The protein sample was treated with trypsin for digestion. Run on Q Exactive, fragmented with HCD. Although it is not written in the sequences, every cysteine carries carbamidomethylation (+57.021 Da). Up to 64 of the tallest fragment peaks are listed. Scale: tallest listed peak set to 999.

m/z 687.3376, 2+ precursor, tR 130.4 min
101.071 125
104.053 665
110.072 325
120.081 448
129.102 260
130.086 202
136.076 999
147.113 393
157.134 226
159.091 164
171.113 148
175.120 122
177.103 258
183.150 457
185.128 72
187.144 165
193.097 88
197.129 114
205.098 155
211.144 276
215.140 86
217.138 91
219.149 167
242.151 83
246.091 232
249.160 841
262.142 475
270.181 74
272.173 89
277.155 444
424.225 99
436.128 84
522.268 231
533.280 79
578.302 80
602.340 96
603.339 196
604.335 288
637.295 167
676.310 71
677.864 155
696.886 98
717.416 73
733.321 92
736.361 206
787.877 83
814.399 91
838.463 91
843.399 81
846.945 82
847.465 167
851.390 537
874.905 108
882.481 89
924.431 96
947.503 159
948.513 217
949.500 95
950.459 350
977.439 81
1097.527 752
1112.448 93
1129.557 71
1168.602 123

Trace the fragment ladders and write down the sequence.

Precursor neutral mass is 1372.661 Da (m/z 687.3376, charge state 2+).

y ions: C-terminus first, starting mass water plus a proton (19.018):
y1 175.120: +156.102 = R
y2 272.173: +97.053 = P
y4 522.268: +250.095 = a gap consistent with S + Y
y5 637.295: +115.027 = D
y6 736.361: +99.066 = V
y7 851.390: +115.029 = D
y8 950.459: +99.069 = V
y9 1097.527: +147.068 = F
Intact peptide (MH+) less the final y ion: 276.14 = a gap consistent with L/I + Y

Beginning at a proton (1.007), read the b ions from the N-terminus:
b2 277.155: +276.148 = a gap consistent with L/I + Y
b3 424.225: +147.070 = F

What the steps support is <gap 276.148>FVDVD<gap 250.095>PR; they leave the rest open.

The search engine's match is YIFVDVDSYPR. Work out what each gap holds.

276.148 = YI (calculated 276.147)
250.095 = SY (calculated 250.095)
Its calculated mass is 1372.666 Da, and the precursor gives 1372.661.

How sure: firm, 99%
Fragment annotation:
mz,ion
175.120,y(1)
272.173,y(2)
522.268,y(4)
637.295,y(5)
736.361,y(6)
851.390,y(7)
950.459,y(8)
1097.527,y(9)
277.155,b(2)
424.225,b(3)
249.160,a(2)
120.081,immonium F
136.076,immonium Y